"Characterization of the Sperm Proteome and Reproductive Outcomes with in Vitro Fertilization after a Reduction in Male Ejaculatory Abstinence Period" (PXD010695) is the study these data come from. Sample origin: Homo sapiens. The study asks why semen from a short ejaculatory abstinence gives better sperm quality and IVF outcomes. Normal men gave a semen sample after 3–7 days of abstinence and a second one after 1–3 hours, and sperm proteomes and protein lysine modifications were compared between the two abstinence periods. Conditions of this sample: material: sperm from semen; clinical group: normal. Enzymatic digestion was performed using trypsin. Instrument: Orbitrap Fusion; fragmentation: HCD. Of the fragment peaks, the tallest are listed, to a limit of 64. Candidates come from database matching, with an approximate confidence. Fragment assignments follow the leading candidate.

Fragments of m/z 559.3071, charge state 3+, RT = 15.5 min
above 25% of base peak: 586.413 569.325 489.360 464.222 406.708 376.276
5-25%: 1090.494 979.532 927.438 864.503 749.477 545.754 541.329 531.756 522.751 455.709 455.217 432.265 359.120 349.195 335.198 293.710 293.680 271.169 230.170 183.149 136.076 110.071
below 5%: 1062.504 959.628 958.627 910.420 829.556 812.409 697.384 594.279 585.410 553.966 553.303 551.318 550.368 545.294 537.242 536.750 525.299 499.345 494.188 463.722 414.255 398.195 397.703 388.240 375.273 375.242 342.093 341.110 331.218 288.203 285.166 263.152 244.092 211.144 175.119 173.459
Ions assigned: 110.07 imm H | 136.08 imm Y | 183.15 internal-PI-28 | 211.14 internal-PI | 230.17 whole tag | 244.09 internal-QD | 285.17 b3^2+ | 293.71 y3^2+ | 331.22 b1 | 349.20 b4^2+ | 359.12 internal-QDD | 375.24 y4^2+ | 376.28 y1 | 397.70 b5-18^2+ | 398.20 b5-17^2+ | 406.71 b5^2+ | 414.26 b2-18 | 432.27 b2 | 455.22 b6-18^2+ | 455.71 b6-17^2+ | 464.22 b6^2+ | 489.36 y2 | 536.75 b7-18^2+ | 537.24 b7-17^2+ | 541.33 a3 | 545.29 y7-18^2+ | 545.75 b7^2+ | 551.32 b3-18 | 553.30 parent-18^3+ | 569.33 b3 | 586.41 y3 | 594.28 b8^2+ | 697.38 b4 | 749.48 y4 | 812.41 b5 | 864.50 y5 | 927.44 b6 | 979.53 y6 | 1062.50 a7 | 1090.49 b7
Ranked matches:
- (tmt)-TTHQDDYPIK(tmt): very strong
Formula: C69[13C]8H120N16[15N]2O23
Precursor mass error: +0.7 ppm
Explained intensity: 85%
Backbone bonds with an ion: 9 of 9
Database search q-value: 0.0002
Source protein: Stabilizer of axonemal microtubules 1 (SAXO1, Q8IYX7)
Organism: Homo sapiens
Measured neutral mass: 1674.899 Da